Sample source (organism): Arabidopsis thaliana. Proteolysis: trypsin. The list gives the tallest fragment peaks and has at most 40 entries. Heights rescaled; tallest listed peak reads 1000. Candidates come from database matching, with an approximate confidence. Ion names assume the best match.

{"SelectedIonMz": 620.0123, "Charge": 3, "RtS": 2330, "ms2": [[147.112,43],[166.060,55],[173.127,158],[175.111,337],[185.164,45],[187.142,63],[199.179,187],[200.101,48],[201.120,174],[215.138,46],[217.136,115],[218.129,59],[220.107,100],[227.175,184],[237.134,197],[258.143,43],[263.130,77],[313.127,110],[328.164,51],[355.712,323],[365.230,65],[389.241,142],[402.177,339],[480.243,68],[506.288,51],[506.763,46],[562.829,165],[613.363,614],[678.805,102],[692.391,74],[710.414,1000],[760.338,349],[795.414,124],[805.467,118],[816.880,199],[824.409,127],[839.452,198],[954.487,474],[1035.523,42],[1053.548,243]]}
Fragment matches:
| m/z | ion |
|---|---|
| 237.13 | b2 |
| 355.71 | y6^2 |
| 365.23 | b3 |
| 613.36 | y5 |
| 692.39 | b6 |
| 710.41 | y6 |
| 805.47 | b7 |
| 839.45 | y7 |
| 954.49 | y8 |
| 1053.55 | y9 |
Assignment: VHKPMVIVDEPPVIER
Match confidence: 0.99
Could also be: n/a
Mods: none; Molecular formula: C84H140N22O23S; Calculated monoisotopic mass: 1857.0182 Da; Mass error: -1.7 ppm; Measured neutral mass: 1857.015 Da